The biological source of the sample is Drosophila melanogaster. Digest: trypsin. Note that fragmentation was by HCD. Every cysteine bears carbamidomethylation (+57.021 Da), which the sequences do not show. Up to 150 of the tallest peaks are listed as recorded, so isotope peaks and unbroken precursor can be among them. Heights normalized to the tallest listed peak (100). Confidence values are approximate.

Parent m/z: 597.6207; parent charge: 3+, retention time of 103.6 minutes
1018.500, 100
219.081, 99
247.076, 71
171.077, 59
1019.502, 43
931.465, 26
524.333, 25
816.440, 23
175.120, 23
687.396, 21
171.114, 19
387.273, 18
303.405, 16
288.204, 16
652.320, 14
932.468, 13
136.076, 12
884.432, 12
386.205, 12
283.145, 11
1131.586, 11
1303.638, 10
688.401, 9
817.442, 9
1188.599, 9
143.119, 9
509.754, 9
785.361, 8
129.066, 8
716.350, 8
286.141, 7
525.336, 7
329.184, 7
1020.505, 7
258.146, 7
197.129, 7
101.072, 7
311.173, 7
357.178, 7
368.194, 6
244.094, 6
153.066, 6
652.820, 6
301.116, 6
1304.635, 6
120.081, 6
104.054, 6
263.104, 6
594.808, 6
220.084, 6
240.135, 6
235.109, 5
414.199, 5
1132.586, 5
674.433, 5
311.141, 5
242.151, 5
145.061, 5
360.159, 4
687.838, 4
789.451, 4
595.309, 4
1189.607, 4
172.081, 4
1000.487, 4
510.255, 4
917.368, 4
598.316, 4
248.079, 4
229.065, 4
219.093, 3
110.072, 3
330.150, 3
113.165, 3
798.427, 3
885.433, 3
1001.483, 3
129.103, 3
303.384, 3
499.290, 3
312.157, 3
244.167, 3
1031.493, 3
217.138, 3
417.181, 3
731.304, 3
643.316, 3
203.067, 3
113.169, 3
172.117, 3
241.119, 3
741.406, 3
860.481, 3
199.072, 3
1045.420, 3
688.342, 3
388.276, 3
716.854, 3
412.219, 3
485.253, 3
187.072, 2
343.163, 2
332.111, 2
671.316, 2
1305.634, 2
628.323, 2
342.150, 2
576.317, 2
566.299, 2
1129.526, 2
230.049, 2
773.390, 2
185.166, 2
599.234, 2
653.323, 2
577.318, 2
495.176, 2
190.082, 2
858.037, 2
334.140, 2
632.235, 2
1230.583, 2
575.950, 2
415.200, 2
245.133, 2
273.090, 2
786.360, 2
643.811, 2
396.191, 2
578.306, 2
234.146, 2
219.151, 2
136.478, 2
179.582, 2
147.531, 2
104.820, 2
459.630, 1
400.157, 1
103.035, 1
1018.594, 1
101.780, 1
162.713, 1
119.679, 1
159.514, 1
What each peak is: {"175.12": "y1", "288.20": "y2", "387.27": "y3", "524.33": "y4", "687.40": "y5", "816.44": "y6", "931.47": "y7", "1018.50": "y8", "509.75": "y8^2+", "1131.59": "y9", "566.30": "y9^2+", "1188.60": "y10", "594.81": "y10^2+", "1303.64": "y11", "652.32": "y11^2+", "687.84": "y12^2+", "716.35": "y13^2+", "247.08": "b2", "360.16": "b3", "417.18": "b4", "798.43": "y6-H2O", "1000.49": "y8-H2O", "643.32": "y11-H2O^2+", "229.07": "b2-H2O", "342.15": "b3-H2O", "219.08": "a2", "101.07": "internal GA-CO", "129.07": "internal GA", "143.12": "internal LG-CO", "171.11": "internal LG", "187.07": "internal AN(+0.98)", "203.07": "internal SD", "217.14": "internal ML-CO", "240.14": "internal GIS-H2O", "242.15": "internal LGA", "244.09": "internal GAN(+0.98)", "245.13": "internal ML", "258.15": "internal GIS", "286.14": "internal N(+0.98)GI", "301.12": "internal GAN(+0.98)G", "332.11": "internal SDE", "357.18": "internal LGAN(+0.98)", "495.18": "internal SDEY", "104.05": "Imm-M", "110.07": "Imm-H", "136.08": "Imm-Y", "172.12": "internal LG iso1", "220.08": "a2 iso1", "248.08": "b2 iso1", "388.28": "y3 iso1", "510.26": "y8^2+ iso1", "525.34": "y4 iso1", "595.31": "y10^2+ iso1", "652.82": "y11^2+ iso1", "653.32": "y11^2+ iso2", "688.34": "y12^2+ iso1", "688.40": "y5 iso1", "716.85": "y13^2+ iso1", "817.44": "y6 iso1", "932.47": "y7 iso1", "1001.48": "y8-H2O iso1", "1019.50": "y8 iso1", "1020.51": "y8 iso2", "1132.59": "y9 iso1", "1189.61": "y10 iso1", "1304.64": "y11 iso1", "1305.63": "y11 iso2"}
Rank 1: DMLGAN(+0.98)GISDEYHVIR (near certain)
PTMs: deamidation on N6
Molecular formula: C76H119N21O27S
Theoretical neutral mass: 1789.8305 Da
Precursor error: +5.5 ppm
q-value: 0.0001
Source protein: glutaryl-CoA dehydrogenase (ETF) (152078_at, Q9VMC6)
Location: 370-385
Measured neutral mass: 1789.840 Da